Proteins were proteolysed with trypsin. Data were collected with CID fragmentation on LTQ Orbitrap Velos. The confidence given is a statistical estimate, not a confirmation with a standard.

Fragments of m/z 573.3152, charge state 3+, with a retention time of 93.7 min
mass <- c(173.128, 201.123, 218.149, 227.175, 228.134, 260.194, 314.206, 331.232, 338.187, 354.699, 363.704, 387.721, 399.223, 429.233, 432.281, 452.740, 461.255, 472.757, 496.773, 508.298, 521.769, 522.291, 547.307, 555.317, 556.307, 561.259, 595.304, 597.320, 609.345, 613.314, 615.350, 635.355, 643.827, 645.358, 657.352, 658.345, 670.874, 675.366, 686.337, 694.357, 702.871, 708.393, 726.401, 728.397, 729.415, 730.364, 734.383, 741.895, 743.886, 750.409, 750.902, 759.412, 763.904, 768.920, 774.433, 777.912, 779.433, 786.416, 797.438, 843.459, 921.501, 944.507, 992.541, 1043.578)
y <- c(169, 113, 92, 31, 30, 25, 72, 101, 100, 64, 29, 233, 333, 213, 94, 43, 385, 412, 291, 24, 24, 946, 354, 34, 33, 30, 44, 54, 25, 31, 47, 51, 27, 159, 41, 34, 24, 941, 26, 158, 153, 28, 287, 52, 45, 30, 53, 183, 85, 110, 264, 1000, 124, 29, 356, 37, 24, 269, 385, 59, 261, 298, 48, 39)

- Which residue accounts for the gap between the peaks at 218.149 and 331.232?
  Observed 113.083, residue mass 113.084, matched to leucine or isoleucine (L/I).

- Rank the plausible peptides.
  SLLDPSIAFVQDTIAK
Certainty: almost certain

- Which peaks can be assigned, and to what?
  y2 at 218.15; y3 at 331.23; y4 at 432.28; y5 at 547.31; y6 at 675.37; y6++ at 338.19; y7 at 774.43; y7++ at 387.72; y8 at 921.50; y8++ at 461.26; y9 at 992.54; y9++ at 496.77; y12++ at 645.36; y13++ at 702.87; y14++ at 759.41; b2 at 201.12; b3 at 314.21; b4 at 429.23; b6 at 613.31; b7 at 726.40; b8 at 797.44; b9 at 944.51; b10 at 1043.58; y6-H2O at 657.35; y6-NH3 at 658.35; y8-NH3++ at 452.74; y13-NH3++ at 694.36; y14-H2O++ at 750.41; y14-NH3++ at 750.90; b6-H2O at 595.30; b7-H2O at 708.39; b8-H2O at 779.43; a2 at 173.13; LL internal at 227.18; VQ internal at 228.13; PSIAFV internal at 615.35

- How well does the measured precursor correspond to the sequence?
  The error is -3.5 ppm, given a calculated m/z of 573.3172.

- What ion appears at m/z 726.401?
  Peak m/z 726.401 -> b7: the first 7 residues (SLLDPSI), charge 1+.

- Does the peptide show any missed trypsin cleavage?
  Missed cleavages: none.

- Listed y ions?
  y2, y3, y4, y5, y6, y7, y8, y9, y12, y13 and y14.